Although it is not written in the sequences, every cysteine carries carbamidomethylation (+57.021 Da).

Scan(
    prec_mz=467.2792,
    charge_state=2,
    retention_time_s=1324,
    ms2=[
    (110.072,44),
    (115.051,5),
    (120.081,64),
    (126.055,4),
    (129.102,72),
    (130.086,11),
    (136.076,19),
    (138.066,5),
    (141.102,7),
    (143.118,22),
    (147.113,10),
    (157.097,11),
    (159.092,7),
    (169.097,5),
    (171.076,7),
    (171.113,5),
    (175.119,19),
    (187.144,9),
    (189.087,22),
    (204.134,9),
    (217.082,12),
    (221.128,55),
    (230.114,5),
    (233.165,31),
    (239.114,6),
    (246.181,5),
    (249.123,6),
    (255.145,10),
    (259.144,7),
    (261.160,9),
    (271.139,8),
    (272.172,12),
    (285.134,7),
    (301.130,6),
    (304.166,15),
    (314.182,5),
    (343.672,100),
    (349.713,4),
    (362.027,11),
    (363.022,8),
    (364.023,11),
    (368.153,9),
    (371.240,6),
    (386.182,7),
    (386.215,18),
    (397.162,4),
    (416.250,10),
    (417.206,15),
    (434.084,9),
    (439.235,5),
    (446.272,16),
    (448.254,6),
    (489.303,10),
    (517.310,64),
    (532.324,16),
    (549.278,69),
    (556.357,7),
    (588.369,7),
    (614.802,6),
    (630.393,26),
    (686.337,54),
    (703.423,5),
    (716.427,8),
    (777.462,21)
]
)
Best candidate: GVFIAK(gg)GK, confident
PTMs: a diglycine remnant of ubiquitin on K6
Chemical formula: C43H72N12O11
Mass error: -0.5 ppm
Observed mass: 932.544 Da
Residues the ladder does not order: G1-V2
Assigned peaks:
120.081  imm F
129.102  a2
130.086  y1-NH3
147.113  y1
157.097  b2
204.134  y2
304.166  b3
446.272  y3
517.310  y4
630.393  y5
777.462  y6
Likely interfering peptide: TFHYNPR, charge 2, m/z 467.73; its peaks: y1 175.119, b2 249.123, y2 272.172, b3 386.182, y3 386.215, y4 549.278, y5 686.337

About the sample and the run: Taxon: Phaffia rhodozyma. Enzymatic digestion was performed using trypsin. The measurements used Q Exactive HF-X as the mass spectrometer and HCD for fragmentation.